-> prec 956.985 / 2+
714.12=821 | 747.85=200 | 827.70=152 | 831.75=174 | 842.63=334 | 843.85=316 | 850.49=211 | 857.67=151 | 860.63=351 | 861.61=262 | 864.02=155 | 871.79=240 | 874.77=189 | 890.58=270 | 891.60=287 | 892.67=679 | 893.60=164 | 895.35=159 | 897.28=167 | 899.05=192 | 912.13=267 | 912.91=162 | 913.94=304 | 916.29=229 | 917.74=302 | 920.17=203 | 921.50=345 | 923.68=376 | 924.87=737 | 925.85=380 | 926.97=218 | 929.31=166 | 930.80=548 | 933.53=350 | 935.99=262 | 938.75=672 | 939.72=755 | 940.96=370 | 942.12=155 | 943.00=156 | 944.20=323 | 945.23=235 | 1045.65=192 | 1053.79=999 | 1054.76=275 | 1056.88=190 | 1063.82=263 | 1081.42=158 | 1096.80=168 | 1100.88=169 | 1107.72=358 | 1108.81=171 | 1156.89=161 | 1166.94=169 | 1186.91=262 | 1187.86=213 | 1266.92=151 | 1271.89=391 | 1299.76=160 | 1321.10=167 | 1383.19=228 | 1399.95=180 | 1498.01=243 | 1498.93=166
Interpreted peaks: no assignments
ID: no reliable match

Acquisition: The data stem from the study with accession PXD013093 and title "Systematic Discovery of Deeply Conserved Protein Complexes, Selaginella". Taxon: Selaginella moellendorffii. Sample details: run type: fraction series; material: green tissue; extract: native protein extract, size exclusion chromatography; fraction: SEC fraction 12. Digestion protease: trypsin. These spectra were measured on Orbitrap Fusion Lumos. Fragments were measured at unit resolution, so match them within 0.5 m/z.